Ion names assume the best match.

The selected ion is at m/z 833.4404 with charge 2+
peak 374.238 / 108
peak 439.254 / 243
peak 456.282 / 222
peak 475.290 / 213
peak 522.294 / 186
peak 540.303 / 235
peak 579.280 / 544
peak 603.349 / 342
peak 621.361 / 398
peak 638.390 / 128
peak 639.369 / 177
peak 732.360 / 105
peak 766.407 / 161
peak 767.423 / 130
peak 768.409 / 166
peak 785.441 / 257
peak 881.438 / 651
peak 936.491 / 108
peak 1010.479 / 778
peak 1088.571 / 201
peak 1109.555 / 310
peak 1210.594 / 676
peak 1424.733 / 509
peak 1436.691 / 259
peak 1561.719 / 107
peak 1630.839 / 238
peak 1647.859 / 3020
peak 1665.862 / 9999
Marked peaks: y3 (374.238), y4 (475.290), y5 (603.349), y6 (766.407), y7 (881.438), y8 (1010.479), y9 (1109.555), y10 (1210.594), y11 (1424.733), b3 (456.282), b6 (785.441), b3-NH3 (439.254), b4-NH3 (540.303), b5-H2O (638.390), b5-NH3 (639.369), b6-H2O (767.423), b6-NH3 (768.409), prec (1665.862)
Best candidate: QLK(+86.04)TVEDYQTLNK (strong, 90%)
PTMs: hydroxyisobutyrylation on K3; Chemical formula: C73H120N18O26; Explained intensity: 75%; Bond coverage: 9 of 12; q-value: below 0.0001; Protein match: GDH/6PGL endoplasmic bifunctional protein (H6pd, Q8CFX1); Residues: 107-119; Species: Mus musculus; Observed mass: 1664.866 Da; Residues the ladder does not order: Q1-L2, L11-K13

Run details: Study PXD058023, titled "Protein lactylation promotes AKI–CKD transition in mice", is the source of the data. Sampled organism(s): Mus musculus. Sample conditions: material: kidney. enzyme=trypsin. Instrument | timsTOF Pro. Where isotope peaks gave a fragment's charge, it was converted to its singly charged m/z.